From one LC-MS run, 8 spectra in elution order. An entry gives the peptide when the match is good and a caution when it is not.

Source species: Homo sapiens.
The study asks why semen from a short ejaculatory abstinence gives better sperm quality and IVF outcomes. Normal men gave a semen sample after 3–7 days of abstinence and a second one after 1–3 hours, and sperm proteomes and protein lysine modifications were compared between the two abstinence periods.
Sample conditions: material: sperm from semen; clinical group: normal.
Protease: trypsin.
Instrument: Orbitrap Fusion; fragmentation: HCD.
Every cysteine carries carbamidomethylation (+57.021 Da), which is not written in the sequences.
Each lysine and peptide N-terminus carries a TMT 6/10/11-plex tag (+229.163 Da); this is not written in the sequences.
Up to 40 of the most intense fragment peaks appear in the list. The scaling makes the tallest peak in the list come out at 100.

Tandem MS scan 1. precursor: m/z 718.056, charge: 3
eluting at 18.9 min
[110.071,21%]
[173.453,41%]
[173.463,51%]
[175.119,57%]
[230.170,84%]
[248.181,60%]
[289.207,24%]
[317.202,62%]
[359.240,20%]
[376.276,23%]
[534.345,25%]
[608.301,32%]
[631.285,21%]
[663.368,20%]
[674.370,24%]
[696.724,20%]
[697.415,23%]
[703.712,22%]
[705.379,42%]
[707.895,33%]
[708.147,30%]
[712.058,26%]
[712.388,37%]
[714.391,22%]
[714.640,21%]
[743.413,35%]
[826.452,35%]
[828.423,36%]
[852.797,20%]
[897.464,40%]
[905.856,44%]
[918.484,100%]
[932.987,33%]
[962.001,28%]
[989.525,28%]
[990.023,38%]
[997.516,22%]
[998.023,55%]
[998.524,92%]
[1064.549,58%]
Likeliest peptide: SPISETQVPRPENEALR
Est. probability: 0.90
Close rivals: n/a
Explained intensity: 50%; Organism: Homo sapiens; Observed mass: 2151.146 Da
Assigned peaks:
[110.071,21%] = ?
[173.453,41%] = ?
[173.463,51%] = ?
[175.119,57%] = y1
[230.170,84%] = intact tag
[248.181,60%] = ?
[289.207,24%] = a1
[317.202,62%] = b1
[359.240,20%] = y3
[376.276,23%] = ?
[534.345,25%] = ?
[608.301,32%] = ?
[631.285,21%] = ?
[663.368,20%] = ?
[674.370,24%] = ?
[696.724,20%] = ?
[697.415,23%] = ?
[703.712,22%] = ?
[705.379,42%] = y12(2+)
[707.895,33%] = ?
[708.147,30%] = ?
[712.058,26%] = parent-H2O(3+)
[712.388,37%] = parent-NH3(3+)
[714.391,22%] = ?
[714.640,21%] = ?
[743.413,35%] = b5
[826.452,35%] = b6-H2O
[828.423,36%] = y7
[852.797,20%] = ?
[897.464,40%] = b14(2+)
[905.856,44%] = ?
[918.484,100%] = y16(2+)
[932.987,33%] = b15(2+)
[962.001,28%] = ?
[989.525,28%] = b16(2+)
[990.023,38%] = b16(2+)+i
[997.516,22%] = ?
[998.023,55%] = ?
[998.524,92%] = ?
[1064.549,58%] = y9-NH3

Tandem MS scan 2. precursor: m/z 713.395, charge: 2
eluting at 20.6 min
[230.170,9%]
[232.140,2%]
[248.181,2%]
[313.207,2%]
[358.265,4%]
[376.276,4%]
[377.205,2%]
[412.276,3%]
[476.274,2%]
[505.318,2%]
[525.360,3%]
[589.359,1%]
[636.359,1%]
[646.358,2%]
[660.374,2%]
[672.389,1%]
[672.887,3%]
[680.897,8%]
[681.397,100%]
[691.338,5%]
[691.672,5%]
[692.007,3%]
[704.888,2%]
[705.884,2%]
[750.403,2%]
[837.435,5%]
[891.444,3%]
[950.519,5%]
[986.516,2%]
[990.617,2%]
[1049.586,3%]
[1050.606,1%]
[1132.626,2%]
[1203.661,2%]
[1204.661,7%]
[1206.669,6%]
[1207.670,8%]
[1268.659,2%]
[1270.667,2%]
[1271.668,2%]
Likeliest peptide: M[Oxidation]VLSNMEK
Est. probability: 0.90
Close rivals: n/a
Explained intensity: 67%; Organism: Homo sapiens; Observed mass: 1424.775 Da
Assigned peaks:
[230.170,9%] = intact tag
[232.140,2%] = ?
[248.181,2%] = ?
[313.207,2%] = ?
[358.265,4%] = y1-H2O
[376.276,4%] = y1
[377.205,2%] = b1
[412.276,3%] = b2-CH4SO
[476.274,2%] = b2
[505.318,2%] = y2
[525.360,3%] = b3-CH4SO
[589.359,1%] = b3
[636.359,1%] = y3
[646.358,2%] = ?
[660.374,2%] = ?
[672.389,1%] = ?
[672.887,3%] = ?
[680.897,8%] = ?
[681.397,100%] = parent-CH4SO(2+)
[691.338,5%] = ?
[691.672,5%] = ?
[692.007,3%] = ?
[704.888,2%] = parent-NH3(2+)
[705.884,2%] = ?
[750.403,2%] = y4
[837.435,5%] = y5
[891.444,3%] = ?
[950.519,5%] = y6
[986.516,2%] = b7-CH4SO
[990.617,2%] = ?
[1049.586,3%] = y7
[1050.606,1%] = ?
[1132.626,2%] = ?
[1203.661,2%] = ?
[1204.661,7%] = ?
[1206.669,6%] = ?
[1207.670,8%] = ?
[1268.659,2%] = ?
[1270.667,2%] = ?
[1271.668,2%] = ?

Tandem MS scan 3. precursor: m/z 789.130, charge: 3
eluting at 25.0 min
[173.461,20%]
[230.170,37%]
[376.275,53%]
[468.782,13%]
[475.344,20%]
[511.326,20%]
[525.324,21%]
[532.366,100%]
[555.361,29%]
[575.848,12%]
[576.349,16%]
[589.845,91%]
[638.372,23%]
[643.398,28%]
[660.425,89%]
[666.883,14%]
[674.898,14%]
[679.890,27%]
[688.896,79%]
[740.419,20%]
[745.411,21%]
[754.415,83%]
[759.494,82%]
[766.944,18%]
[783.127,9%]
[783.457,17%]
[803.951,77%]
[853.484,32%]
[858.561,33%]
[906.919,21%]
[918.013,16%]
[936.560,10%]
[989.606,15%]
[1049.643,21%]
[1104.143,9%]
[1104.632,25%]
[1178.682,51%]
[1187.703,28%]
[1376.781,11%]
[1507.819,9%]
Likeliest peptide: EKYGIEPTMVVQGVK
Est. probability: 0.98
Close rivals: n/a
Explained intensity: 82%; Organism: Homo sapiens; Observed mass: 2364.368 Da
Assigned peaks:
[173.461,20%] = ?
[230.170,37%] = intact tag
[376.275,53%] = y1
[468.782,13%] = b4(2+)
[475.344,20%] = y2
[511.326,20%] = ?
[525.324,21%] = b5(2+)
[532.366,100%] = y3
[555.361,29%] = ?
[575.848,12%] = ?
[576.349,16%] = ?
[589.845,91%] = b6(2+)
[638.372,23%] = b7(2+)
[643.398,28%] = y4-NH3
[660.425,89%] = y4
[666.883,14%] = ?
[674.898,14%] = ?
[679.890,27%] = b8-H2O(2+)
[688.896,79%] = b8(2+)
[740.419,20%] = ?
[745.411,21%] = b9-H2O(2+)
[754.415,83%] = b9(2+)
[759.494,82%] = y5
[766.944,18%] = ?
[783.127,9%] = parent-H2O(3+)
[783.457,17%] = parent-NH3(3+)
[803.951,77%] = b10(2+)
[853.484,32%] = b11(2+)
[858.561,33%] = y6
[906.919,21%] = ?
[918.013,16%] = ?
[936.560,10%] = b4
[989.606,15%] = y7
[1049.643,21%] = b5
[1104.143,9%] = ?
[1104.632,25%] = ?
[1178.682,51%] = b6
[1187.703,28%] = y9
[1376.781,11%] = b8
[1507.819,9%] = b9

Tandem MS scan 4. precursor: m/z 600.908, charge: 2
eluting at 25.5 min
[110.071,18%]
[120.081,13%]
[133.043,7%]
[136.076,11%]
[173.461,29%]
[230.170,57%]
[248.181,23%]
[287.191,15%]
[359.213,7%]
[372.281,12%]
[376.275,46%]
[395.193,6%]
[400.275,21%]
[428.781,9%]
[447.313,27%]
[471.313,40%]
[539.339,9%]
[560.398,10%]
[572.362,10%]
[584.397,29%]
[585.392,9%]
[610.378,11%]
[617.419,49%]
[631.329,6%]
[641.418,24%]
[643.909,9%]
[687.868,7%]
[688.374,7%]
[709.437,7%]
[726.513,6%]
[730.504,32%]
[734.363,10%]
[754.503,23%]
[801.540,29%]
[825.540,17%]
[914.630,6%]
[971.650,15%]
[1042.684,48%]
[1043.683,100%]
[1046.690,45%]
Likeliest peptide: GLALGIAK
Est. probability: 0.99
Close rivals: n/a
Explained intensity: 52%; Organism: Homo sapiens; Observed mass: 1199.801 Da
Assigned peaks:
[110.071,18%] = ?
[120.081,13%] = ?
[133.043,7%] = ?
[136.076,11%] = ?
[173.461,29%] = ?
[230.170,57%] = intact tag
[248.181,23%] = ?
[287.191,15%] = b1
[359.213,7%] = ?
[372.281,12%] = a2
[376.275,46%] = y1
[395.193,6%] = ?
[400.275,21%] = b2
[428.781,9%] = ?
[447.313,27%] = y2
[471.313,40%] = b3
[539.339,9%] = ?
[560.398,10%] = y3
[572.362,10%] = ?
[584.397,29%] = b4
[585.392,9%] = ?
[610.378,11%] = ?
[617.419,49%] = y4
[631.329,6%] = ?
[641.418,24%] = b5
[643.909,9%] = ?
[687.868,7%] = ?
[688.374,7%] = ?
[709.437,7%] = ?
[726.513,6%] = a6
[730.504,32%] = y5
[734.363,10%] = ?
[754.503,23%] = b6
[801.540,29%] = y6
[825.540,17%] = b7
[914.630,6%] = y7
[971.650,15%] = ?
[1042.684,48%] = ?
[1043.683,100%] = ?
[1046.690,45%] = ?

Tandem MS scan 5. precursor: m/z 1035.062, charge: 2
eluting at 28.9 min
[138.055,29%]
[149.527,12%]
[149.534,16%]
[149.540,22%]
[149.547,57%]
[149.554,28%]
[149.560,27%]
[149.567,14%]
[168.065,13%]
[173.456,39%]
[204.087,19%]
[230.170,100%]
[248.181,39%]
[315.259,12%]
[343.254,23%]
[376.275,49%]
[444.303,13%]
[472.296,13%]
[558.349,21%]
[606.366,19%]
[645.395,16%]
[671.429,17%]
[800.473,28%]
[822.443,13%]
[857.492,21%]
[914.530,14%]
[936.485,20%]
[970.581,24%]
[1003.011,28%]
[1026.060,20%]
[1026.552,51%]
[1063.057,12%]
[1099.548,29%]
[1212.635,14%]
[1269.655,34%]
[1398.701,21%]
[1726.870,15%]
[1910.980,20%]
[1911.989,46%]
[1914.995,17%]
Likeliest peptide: LTNLEGIYNSETEK
Est. probability: 0.99
Close rivals: n/a
Explained intensity: 53%; Organism: Homo sapiens; Observed mass: 2068.109 Da
Assigned peaks:
[138.055,29%] = ?
[149.527,12%] = ?
[149.534,16%] = ?
[149.540,22%] = ?
[149.547,57%] = ?
[149.554,28%] = ?
[149.560,27%] = ?
[149.567,14%] = ?
[168.065,13%] = ?
[173.456,39%] = ?
[204.087,19%] = ?
[230.170,100%] = intact tag
[248.181,39%] = ?
[315.259,12%] = a1
[343.254,23%] = b1
[376.275,49%] = y1
[444.303,13%] = b2
[472.296,13%] = ?
[558.349,21%] = b3
[606.366,19%] = y3
[645.395,16%] = ?
[671.429,17%] = b4
[800.473,28%] = b5
[822.443,13%] = y5
[857.492,21%] = b6
[914.530,14%] = ?
[936.485,20%] = y6
[970.581,24%] = b7
[1003.011,28%] = ?
[1026.060,20%] = parent-H2O(2+)
[1026.552,51%] = parent-NH3(2+)
[1063.057,12%] = ?
[1099.548,29%] = y7
[1212.635,14%] = y8
[1269.655,34%] = y9
[1398.701,21%] = y10
[1726.870,15%] = y13
[1910.980,20%] = ?
[1911.989,46%] = ?
[1914.995,17%] = ?

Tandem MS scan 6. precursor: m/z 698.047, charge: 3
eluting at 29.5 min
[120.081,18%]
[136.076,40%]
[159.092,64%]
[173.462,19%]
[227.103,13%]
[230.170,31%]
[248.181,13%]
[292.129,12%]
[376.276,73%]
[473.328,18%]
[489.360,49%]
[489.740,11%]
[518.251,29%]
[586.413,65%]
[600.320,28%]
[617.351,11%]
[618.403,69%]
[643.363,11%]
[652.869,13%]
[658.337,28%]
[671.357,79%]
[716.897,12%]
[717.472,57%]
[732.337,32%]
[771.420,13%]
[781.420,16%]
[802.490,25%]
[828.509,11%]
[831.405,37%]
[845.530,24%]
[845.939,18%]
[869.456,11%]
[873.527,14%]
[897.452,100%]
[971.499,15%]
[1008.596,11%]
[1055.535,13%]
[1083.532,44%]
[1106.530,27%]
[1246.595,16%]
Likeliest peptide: DSDGQVFGALASEPLK
Est. probability: 0.99
Close rivals: n/a
Explained intensity: 31%; Organism: Homo sapiens; Observed mass: 2091.119 Da
Assigned peaks:
[120.081,18%] = F immonium
[136.076,40%] = ?
[159.092,64%] = ?
[173.462,19%] = ?
[227.103,13%] = ?
[230.170,31%] = intact tag
[248.181,13%] = ?
[292.129,12%] = ?
[376.276,73%] = y1
[473.328,18%] = ?
[489.360,49%] = y2
[489.740,11%] = ?
[518.251,29%] = ?
[586.413,65%] = y3
[600.320,28%] = ?
[617.351,11%] = ?
[618.403,69%] = ?
[643.363,11%] = ?
[652.869,13%] = ?
[658.337,28%] = ?
[671.357,79%] = ?
[716.897,12%] = ?
[717.472,57%] = ?
[732.337,32%] = b5
[771.420,13%] = ?
[781.420,16%] = ?
[802.490,25%] = y5
[828.509,11%] = ?
[831.405,37%] = b6
[845.530,24%] = ?
[845.939,18%] = ?
[869.456,11%] = ?
[873.527,14%] = y6
[897.452,100%] = ?
[971.499,15%] = ?
[1008.596,11%] = ?
[1055.535,13%] = ?
[1083.532,44%] = ?
[1106.530,27%] = b9
[1246.595,16%] = ?

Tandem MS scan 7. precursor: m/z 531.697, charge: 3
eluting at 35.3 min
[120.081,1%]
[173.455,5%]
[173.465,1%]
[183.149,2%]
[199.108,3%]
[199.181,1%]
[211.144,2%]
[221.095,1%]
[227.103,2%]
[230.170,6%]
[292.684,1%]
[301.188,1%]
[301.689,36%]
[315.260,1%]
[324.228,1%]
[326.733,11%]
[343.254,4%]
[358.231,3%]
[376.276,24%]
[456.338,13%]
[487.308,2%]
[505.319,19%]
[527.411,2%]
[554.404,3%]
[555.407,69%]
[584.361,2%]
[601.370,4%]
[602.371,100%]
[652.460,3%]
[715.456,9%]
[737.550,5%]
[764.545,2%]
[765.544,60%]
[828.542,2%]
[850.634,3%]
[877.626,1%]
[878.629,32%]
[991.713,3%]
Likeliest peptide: LLVPILLPEK
Est. probability: 0.99
Close rivals: n/a
Explained intensity: 93%; Organism: Homo sapiens; Observed mass: 1592.069 Da
Assigned peaks:
[120.081,1%] = ?
[173.455,5%] = ?
[173.465,1%] = ?
[183.149,2%] = int(PI-CO)
[199.108,3%] = int(PE-CO)
[199.181,1%] = ?
[211.144,2%] = int(PI)
[221.095,1%] = ?
[227.103,2%] = int(PE)
[230.170,6%] = intact tag
[292.684,1%] = y3-H2O(2+)
[301.188,1%] = ?
[301.689,36%] = y3(2+)
[315.260,1%] = a1
[324.228,1%] = int(PIL)
[326.733,11%] = ?
[343.254,4%] = b1
[358.231,3%] = y4(2+)
[376.276,24%] = y1
[456.338,13%] = b2
[487.308,2%] = y2-H2O
[505.319,19%] = y2
[527.411,2%] = a3
[554.404,3%] = ?
[555.407,69%] = b3
[584.361,2%] = y3-H2O
[601.370,4%] = ?
[602.371,100%] = y3
[652.460,3%] = b4
[715.456,9%] = y4
[737.550,5%] = a5
[764.545,2%] = ?
[765.544,60%] = b5
[828.542,2%] = y5
[850.634,3%] = a6
[877.626,1%] = ?
[878.629,32%] = b6
[991.713,3%] = b7

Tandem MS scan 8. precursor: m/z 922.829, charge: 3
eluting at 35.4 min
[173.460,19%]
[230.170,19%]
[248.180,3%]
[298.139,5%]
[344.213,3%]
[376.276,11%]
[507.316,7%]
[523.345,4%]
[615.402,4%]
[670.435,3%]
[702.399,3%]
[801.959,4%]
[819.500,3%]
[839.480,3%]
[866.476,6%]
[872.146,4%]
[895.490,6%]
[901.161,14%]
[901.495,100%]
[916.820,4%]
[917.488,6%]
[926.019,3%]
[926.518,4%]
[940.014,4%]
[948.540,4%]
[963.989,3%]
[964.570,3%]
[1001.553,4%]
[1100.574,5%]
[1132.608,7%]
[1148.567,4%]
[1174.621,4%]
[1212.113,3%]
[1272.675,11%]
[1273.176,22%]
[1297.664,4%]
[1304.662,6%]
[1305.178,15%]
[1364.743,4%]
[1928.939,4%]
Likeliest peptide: NTTGVTEEALKEFSMM[Oxidation]FK
Est. probability: 0.45
Close rivals: NTTGVTEEALKEFSM[Oxidation]MFK (confidence 0.45)
These differ only in where the modification sits.
Organism: Homo sapiens; Observed mass: 2765.465 Da
Assigned peaks, taking the likeliest candidate:
[173.460,19%] = ?
[230.170,19%] = intact tag
[248.180,3%] = ?
[298.139,5%] = ?
[344.213,3%] = b1
[376.276,11%] = y1
[507.316,7%] = ?
[523.345,4%] = y2
[615.402,4%] = ?
[670.435,3%] = ?
[702.399,3%] = b5
[801.959,4%] = b11(2+)
[819.500,3%] = ?
[839.480,3%] = ?
[866.476,6%] = b12(2+)
[872.146,4%] = ?
[895.490,6%] = ?
[901.161,14%] = ?
[901.495,100%] = parent-CH4SO(3+)
[916.820,4%] = parent-H2O(3+)
[917.488,6%] = ?
[926.019,3%] = ?
[926.518,4%] = ?
[940.014,4%] = b13(2+)
[948.540,4%] = ?
[963.989,3%] = ?
[964.570,3%] = ?
[1001.553,4%] = ?
[1100.574,5%] = ?
[1132.608,7%] = ?
[1148.567,4%] = ?
[1174.621,4%] = ?
[1212.113,3%] = ?
[1272.675,11%] = ?
[1273.176,22%] = ?
[1297.664,4%] = ?
[1304.662,6%] = ?
[1305.178,15%] = ?
[1364.743,4%] = ?
[1928.939,4%] = ?